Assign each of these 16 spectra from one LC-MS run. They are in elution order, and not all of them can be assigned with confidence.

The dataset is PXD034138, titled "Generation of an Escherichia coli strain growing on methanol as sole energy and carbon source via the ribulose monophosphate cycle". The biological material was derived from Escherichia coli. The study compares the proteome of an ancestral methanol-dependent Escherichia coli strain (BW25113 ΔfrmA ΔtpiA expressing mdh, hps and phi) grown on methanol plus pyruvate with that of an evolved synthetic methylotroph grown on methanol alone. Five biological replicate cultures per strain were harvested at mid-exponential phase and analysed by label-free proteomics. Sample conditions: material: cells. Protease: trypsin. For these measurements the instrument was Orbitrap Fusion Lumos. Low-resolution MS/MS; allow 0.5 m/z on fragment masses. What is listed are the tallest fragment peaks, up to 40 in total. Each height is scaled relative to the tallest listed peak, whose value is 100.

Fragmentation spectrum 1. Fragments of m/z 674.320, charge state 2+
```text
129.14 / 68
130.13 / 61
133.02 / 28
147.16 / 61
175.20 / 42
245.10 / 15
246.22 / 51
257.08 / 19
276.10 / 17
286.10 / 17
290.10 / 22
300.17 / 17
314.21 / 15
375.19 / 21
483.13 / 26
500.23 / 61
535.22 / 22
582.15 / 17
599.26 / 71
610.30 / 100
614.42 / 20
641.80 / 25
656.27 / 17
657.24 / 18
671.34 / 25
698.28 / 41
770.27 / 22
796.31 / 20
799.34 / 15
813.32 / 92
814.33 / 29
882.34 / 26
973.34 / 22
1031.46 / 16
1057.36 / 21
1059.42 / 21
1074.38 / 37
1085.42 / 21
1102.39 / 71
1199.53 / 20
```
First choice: [Carbamyl]-GRQDVVDC[Carbamidomethyl]EVK 0.75
Fragment matches: y1-H2O = 129.14 | y1 = 147.16 | y2 = 246.22 | b2 = 257.08 | b5²⁺ = 300.17 | y3 = 375.19 | b4-NH3 = 483.13 | b4 = 500.23 | y4 = 535.22 | b5-NH3 = 582.15 | b5 = 599.26 | b6 = 698.28 | b7-NH3 = 796.31 | b7 = 813.32 | b7 iso1 = 814.33 | b8 = 973.34 | b9-NH3 = 1085.42 | b9 = 1102.39

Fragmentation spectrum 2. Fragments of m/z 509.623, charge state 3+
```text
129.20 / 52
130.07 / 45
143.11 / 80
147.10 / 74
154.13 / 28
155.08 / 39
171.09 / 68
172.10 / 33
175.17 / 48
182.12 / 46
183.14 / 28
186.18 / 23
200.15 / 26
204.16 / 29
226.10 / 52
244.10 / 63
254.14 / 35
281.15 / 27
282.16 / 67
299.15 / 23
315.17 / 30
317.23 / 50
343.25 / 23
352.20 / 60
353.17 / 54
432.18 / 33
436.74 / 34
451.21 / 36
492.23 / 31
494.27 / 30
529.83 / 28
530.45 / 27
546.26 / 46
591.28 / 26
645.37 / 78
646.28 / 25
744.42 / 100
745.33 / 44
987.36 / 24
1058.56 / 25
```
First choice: QAVAVAN[Deamidated]KVVNDGIK 0.98
Fragment matches: y1 = 147.10 | b2-H2O = 182.12 | b2 = 200.15 | b3-H2O = 281.15 | b3-NH3 = 282.16 | b3 = 299.15 | y3 = 317.23 | b4-H2O = 352.20 | y4 = 432.18 | y8²⁺ = 436.74 | b5-H2O = 451.21 | y9²⁺ = 494.27 | y10²⁺ = 529.83 | y5 = 546.26 | y6 = 645.37 | y6 iso1 = 646.28 | y7 = 744.42 | y7 iso1 = 745.33 | y10 = 1058.56

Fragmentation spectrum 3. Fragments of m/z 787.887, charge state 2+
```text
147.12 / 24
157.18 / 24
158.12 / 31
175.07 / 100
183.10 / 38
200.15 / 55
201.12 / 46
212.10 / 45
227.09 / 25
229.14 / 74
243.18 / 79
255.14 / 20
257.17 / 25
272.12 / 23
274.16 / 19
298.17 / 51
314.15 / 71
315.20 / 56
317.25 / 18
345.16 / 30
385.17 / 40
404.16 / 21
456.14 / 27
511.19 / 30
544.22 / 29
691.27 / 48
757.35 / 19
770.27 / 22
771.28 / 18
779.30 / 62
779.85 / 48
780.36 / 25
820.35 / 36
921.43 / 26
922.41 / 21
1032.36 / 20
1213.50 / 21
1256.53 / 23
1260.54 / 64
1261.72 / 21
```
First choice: [Carbamyl]-RDPNQTEFAQAVR 0.90
Fragment matches: y1 = 175.07 | b1 = 200.15 | y2-NH3 = 257.17 | y2 = 274.16 | y3 = 345.16 | y4-NH3 = 456.14 | y5 = 544.22 | y6 = 691.27 | prec-H2O²⁺ = 779.30 | prec-NH3²⁺ = 779.85 | y7 = 820.35 | y8 = 921.43 | y9-NH3 = 1032.36 | b10-NH3 = 1213.50 | y11 = 1260.54 | y11 iso1 = 1261.72

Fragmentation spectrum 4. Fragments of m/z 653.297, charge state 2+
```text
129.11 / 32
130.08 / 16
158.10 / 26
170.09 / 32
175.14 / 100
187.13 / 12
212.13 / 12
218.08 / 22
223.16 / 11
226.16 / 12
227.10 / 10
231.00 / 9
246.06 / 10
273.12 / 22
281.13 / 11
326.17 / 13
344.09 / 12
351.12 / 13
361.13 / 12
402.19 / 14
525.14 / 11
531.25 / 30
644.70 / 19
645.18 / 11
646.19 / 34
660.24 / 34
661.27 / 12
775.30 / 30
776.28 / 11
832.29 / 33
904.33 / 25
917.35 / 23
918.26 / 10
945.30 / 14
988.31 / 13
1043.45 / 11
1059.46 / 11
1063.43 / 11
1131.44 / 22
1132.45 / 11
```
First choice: NMREDEGLADR 0.99
Fragment matches: y1-NH3 = 158.10 | y1 = 175.14 | a2 = 218.08 | b2 = 246.06 | y2-NH3 = 273.12 | y3-NH3 = 344.09 | y3 = 361.13 | b3 = 402.19 | y5 = 531.25 | b5 = 646.19 | y6 = 660.24 | y6 iso1 = 661.27 | y7 = 775.30 | y7 iso1 = 776.28 | b7 = 832.29 | y8 = 904.33 | a8 = 917.35 | b8 = 945.30 | y9-NH3 = 1043.45 | b10 = 1131.44 | b10 iso1 = 1132.45

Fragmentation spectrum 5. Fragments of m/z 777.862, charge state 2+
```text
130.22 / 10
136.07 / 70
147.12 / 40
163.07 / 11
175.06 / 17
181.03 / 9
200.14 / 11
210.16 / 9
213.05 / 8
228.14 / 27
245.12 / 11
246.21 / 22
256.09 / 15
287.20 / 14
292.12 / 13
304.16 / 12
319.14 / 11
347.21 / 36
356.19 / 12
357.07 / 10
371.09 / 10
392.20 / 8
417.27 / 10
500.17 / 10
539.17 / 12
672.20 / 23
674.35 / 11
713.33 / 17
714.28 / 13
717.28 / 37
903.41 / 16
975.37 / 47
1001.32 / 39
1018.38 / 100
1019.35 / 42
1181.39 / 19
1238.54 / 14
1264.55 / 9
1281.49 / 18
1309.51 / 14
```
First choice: [Carbamyl]-FRPGTDEGDYQVK 0.55
Fragment matches: immonium Y = 136.07 | y1 = 147.12 | a1 = 163.07 | y2-H2O = 228.14 | y2 = 246.21 | a2 = 319.14 | b2 = 347.21 | y3-H2O = 356.19 | b6 = 717.28 | b8 = 903.41 | b9-NH3 = 1001.32 | b9 = 1018.38 | b9 iso1 = 1019.35 | b10 = 1181.39 | a11 = 1281.49 | b11 = 1309.51

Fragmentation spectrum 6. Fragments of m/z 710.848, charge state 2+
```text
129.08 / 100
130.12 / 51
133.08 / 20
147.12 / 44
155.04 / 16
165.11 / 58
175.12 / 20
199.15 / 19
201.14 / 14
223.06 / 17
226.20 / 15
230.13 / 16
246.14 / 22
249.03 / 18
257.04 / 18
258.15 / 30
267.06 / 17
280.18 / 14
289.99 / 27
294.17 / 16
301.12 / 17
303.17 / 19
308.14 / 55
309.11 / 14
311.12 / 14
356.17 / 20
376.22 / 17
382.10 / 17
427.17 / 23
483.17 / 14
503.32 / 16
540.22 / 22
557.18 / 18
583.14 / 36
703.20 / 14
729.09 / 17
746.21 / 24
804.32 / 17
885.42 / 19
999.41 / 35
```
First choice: [Carbamyl]-IC[Carbamidomethyl]EHYVTVTQK 0.35
Fragment matches: a1 = 129.08 | y1 = 147.12 | y2-H2O = 257.04 | y2-NH3 = 258.15 | y3 = 376.22 | b4 = 583.14 | b5 = 746.21

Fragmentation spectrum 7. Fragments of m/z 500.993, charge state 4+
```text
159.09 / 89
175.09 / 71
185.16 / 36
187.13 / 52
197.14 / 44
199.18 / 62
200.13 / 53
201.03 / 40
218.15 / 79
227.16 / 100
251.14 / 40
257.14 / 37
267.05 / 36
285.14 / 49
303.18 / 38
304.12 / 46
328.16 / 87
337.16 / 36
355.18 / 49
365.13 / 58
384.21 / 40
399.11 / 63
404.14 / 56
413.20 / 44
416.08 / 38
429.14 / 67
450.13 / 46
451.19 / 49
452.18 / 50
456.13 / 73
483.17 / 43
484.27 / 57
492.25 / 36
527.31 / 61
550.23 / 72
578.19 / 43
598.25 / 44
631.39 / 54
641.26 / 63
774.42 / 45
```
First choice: [Carbamyl]-FHAGANVGC[Carbamidomethyl]GRDHTLFAK 0.60
Fragment matches: y2 = 218.15 | b2 = 328.16 | y3 = 365.13 | b4 = 456.13 | b5 = 527.31 | y11²⁺ = 631.39 | b6 = 641.26

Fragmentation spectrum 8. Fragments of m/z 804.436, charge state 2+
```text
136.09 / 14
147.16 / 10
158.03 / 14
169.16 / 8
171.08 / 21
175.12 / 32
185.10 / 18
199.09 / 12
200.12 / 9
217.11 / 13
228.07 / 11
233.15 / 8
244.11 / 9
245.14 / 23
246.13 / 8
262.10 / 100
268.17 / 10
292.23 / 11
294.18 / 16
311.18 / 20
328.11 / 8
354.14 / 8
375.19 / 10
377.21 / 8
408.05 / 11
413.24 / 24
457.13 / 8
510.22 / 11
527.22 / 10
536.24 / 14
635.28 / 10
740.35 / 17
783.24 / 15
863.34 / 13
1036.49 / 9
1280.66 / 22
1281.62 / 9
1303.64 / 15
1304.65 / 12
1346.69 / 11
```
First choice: [Carbamyl]-KRPFYQVVVADSR 0.70
Fragment matches: immonium Y = 136.09 | y1-NH3 = 158.03 | y1 = 175.12 | y2-H2O = 244.11 | y2-NH3 = 245.14 | y2 = 262.10 | b2-NH3 = 311.18 | b2 = 328.11 | y3 = 377.21 | b6 = 863.34 | y9 = 1036.49 | y11 = 1280.66 | y11 iso1 = 1281.62 | b11 = 1346.69

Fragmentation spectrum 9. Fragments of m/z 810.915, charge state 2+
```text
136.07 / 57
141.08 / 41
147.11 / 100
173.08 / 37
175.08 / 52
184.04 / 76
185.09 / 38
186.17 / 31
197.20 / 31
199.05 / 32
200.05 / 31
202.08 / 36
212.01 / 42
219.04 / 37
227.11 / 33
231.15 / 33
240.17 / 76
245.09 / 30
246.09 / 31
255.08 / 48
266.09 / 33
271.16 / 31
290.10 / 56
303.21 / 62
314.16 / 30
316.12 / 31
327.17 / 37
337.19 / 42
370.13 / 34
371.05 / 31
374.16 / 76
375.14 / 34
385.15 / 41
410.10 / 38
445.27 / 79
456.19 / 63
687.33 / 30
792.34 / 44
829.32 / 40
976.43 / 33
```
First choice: [Carbamyl]-GTADEKFAALEAAGVK 0.70
Fragment matches: y1 = 147.11 | b2-H2O = 184.04 | b2 = 202.08 | a3 = 245.09 | y2 = 246.09 | b3-H2O = 255.08 | y3 = 303.21 | b4-H2O = 370.13 | y4 = 374.16 | y5 = 445.27 | y7 = 687.33 | b7 = 792.34 | y9 = 829.32 | y10 = 976.43

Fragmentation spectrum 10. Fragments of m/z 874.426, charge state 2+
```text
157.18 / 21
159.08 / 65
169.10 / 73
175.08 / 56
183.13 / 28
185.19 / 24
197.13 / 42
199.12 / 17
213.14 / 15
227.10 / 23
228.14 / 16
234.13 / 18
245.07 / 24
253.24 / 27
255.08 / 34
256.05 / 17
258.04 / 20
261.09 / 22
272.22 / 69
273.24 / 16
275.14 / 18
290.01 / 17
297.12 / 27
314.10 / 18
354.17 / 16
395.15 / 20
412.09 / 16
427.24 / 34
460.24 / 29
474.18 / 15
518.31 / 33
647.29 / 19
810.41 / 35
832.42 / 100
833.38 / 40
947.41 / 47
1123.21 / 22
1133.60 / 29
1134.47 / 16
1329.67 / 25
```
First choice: SAMEPVWN[Deamidated]GKEFVPR 0.95
Fragment matches: y1-H2O = 157.18 | y1 = 175.08 | y2 = 272.22 | b3 = 290.01 | y3-NH3 = 354.17 | y8²⁺ = 474.18 | y4 = 518.31 | y5 = 647.29 | y7 = 832.42 | y7 iso1 = 833.38 | y8 = 947.41 | y9 = 1133.60 | y9 iso1 = 1134.47 | y11 = 1329.67

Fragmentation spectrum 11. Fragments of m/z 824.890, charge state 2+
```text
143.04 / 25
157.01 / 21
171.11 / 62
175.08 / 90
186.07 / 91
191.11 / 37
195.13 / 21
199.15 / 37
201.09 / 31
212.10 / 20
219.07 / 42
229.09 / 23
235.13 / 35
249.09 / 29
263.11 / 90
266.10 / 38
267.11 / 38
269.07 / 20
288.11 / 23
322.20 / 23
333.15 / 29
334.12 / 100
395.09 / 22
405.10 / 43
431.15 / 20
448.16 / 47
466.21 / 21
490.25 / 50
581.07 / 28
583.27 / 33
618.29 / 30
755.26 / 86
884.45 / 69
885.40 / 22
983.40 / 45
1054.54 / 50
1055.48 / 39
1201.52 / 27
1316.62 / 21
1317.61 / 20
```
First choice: [Carbamyl]-AAFDFAVEHQSVER 0.70
Fragment matches: y1-H2O = 157.01 | y1 = 175.08 | b2 = 186.07 | b3 = 333.15 | b4-NH3 = 431.15 | b4 = 448.16 | y4 = 490.25 | y5 = 618.29 | y6 = 755.26 | y7 = 884.45 | y7 iso1 = 885.40 | y8 = 983.40 | y9 = 1054.54 | y9 iso1 = 1055.48 | y10 = 1201.52 | y11 = 1316.62 | y11 iso1 = 1317.61

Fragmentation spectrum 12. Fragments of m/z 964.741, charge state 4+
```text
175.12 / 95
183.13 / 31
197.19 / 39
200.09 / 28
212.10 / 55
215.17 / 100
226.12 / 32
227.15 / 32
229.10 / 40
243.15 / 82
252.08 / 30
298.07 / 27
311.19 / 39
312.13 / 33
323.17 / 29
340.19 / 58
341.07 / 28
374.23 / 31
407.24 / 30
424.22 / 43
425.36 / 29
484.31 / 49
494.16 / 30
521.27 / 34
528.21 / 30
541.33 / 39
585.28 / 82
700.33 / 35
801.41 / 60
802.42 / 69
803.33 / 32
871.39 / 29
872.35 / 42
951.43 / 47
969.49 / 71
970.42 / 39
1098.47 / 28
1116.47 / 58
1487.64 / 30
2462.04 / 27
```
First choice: HNLRAPLANN[Deamidated]GSVLEQSTPNKWPEWDVPGGQLTTK 0.35 / HNLRAPLANNGSVLEQSTPN[Deamidated]KWPEWDVPGGQLTTK 0.10
Fragment matches under the best match: y3²⁺ = 175.12 | b3²⁺ = 183.13 | b2 = 252.08 | b9²⁺ = 494.16 | b4 = 521.27 | y8 = 801.41 | b7 = 802.42 | b7 iso1 = 803.33 | y15²⁺ = 871.39 | b9-H2O = 969.49 | b9-H2O iso1 = 970.42

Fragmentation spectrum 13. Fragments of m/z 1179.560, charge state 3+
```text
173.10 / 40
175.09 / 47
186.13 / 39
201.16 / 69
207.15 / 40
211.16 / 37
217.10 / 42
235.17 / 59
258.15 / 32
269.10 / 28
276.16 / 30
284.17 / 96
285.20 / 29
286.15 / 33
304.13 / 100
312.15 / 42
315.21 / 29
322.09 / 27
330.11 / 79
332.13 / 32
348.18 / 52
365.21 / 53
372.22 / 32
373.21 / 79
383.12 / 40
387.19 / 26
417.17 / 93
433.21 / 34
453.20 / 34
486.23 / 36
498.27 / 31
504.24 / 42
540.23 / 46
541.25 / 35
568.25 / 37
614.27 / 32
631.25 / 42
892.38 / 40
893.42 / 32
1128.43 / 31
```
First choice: LSFSLPADMTDQSGKLGTQANNMHVWSDATGQK isolated at M+1 0.60
Fragment matches: a2 = 173.10 | b2 = 201.16 | y3-NH3 = 315.21 | y3 = 332.13 | b3 = 348.18 | y4 = 433.21 | y5 = 504.24 | y8 = 892.38 | y10 = 1128.43

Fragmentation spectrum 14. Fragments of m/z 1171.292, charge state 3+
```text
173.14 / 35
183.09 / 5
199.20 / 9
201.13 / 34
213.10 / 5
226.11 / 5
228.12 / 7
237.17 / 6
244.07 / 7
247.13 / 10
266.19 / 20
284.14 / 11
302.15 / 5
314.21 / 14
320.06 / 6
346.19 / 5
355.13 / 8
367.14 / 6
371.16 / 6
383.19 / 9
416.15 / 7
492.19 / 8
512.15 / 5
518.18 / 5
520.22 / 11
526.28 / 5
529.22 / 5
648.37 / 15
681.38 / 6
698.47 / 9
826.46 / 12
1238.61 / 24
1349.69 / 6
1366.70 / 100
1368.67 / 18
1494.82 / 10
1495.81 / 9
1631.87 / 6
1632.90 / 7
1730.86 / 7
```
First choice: TVILNEGDFVVFYPGEVHKPLC[Carbamidomethyl]AVGAPAQVRK isolated at M+1 0.90
Fragment matches: a2 = 173.14 | b2-H2O = 183.09 | b2 = 201.13 | b3 = 314.21 | y6-NH3 = 681.38 | y6 = 698.47 | y8 = 826.46 | y13-NH3 = 1349.69 | y13 = 1366.70 | y14 = 1494.82 | y14 iso1 = 1495.81 | y15 = 1631.87 | y15 iso1 = 1632.90 | y16 = 1730.86

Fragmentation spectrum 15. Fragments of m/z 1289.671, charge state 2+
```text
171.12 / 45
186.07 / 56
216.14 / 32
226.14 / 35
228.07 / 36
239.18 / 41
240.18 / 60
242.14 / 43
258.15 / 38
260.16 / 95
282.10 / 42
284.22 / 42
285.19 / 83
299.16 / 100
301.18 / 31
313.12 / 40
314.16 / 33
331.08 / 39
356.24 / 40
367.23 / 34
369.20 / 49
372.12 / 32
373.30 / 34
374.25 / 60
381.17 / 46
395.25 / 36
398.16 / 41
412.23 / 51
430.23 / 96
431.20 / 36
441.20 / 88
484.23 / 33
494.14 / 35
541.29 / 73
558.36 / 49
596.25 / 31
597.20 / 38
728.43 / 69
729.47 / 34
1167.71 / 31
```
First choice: LGLNSEEQKEDTNYLDGIQGLLK isolated at M+1 0.90
Fragment matches: b2 = 171.12 | y2-H2O = 242.14 | y2 = 260.16 | b3 = 284.22 | y3 = 373.30 | b4-NH3 = 381.17 | b4 = 398.16 | y4-H2O = 412.23 | y4 = 430.23 | y4 iso1 = 431.20 | y5 = 558.36 | b6-H2O = 596.25 | y7 = 728.43 | y7 iso1 = 729.47

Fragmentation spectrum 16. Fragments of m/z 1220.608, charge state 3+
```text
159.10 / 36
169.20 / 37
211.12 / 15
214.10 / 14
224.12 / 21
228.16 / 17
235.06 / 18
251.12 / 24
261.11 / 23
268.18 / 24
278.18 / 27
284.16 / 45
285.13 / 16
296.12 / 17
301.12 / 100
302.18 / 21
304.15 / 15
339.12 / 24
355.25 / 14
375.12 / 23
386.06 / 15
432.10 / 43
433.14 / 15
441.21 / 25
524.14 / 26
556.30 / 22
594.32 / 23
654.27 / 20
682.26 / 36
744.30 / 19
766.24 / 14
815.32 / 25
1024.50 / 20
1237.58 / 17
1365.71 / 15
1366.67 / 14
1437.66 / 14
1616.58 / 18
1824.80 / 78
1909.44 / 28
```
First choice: WNMLHPLETPRVPYIAQVMNDAPAVASTDYMK isolated at M+1 0.80
Fragment matches: immonium W = 159.10 | y2-NH3 = 261.11 | y2 = 278.18 | b2-NH3 = 284.16 | b2 = 301.12 | b3 = 432.10 | b3 iso1 = 433.14 | y3 = 441.21 | y4 = 556.30 | a5 = 654.27 | b5 = 682.26 | y6 = 744.30 | y7 = 815.32 | b17²⁺ = 1024.50